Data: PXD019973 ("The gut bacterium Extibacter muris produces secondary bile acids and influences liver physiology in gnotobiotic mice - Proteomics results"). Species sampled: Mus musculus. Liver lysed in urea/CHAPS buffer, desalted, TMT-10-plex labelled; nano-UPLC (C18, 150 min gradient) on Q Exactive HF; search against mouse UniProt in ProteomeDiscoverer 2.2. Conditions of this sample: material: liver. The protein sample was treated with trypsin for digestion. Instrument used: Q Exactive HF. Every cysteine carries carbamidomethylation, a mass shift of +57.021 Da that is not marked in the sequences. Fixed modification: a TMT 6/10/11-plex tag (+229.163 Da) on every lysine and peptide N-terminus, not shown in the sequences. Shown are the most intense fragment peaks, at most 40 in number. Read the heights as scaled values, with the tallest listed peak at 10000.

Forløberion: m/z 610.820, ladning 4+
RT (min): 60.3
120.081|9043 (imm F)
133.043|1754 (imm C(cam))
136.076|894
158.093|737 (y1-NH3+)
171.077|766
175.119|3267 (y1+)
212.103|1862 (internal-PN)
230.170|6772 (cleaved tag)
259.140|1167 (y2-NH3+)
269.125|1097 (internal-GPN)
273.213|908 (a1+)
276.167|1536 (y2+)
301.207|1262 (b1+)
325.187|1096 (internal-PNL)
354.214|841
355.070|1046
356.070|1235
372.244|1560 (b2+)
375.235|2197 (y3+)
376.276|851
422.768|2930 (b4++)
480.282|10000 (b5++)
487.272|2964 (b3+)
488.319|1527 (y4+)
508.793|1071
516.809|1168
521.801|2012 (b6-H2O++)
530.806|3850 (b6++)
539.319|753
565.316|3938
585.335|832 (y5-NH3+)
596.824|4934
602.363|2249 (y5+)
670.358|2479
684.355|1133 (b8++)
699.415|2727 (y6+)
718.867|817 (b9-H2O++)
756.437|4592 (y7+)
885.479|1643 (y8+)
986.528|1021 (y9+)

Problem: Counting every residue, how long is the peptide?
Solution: Number of residues: 18.

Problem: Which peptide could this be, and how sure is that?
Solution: AADKDTCFSTEGPNLVTR
P(correct): 0.99

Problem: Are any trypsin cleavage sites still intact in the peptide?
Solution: It contains 1, located after K4.

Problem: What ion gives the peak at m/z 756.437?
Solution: m/z 756.437 is y7+: the last 7 residues (GPNLVTR), charge 1+.

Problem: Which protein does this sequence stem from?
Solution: Albumin (Alb, P07724), residues 585 to 602.

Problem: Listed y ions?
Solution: y1, y2, y3, y4, y5, y6, y7, y8 and y9.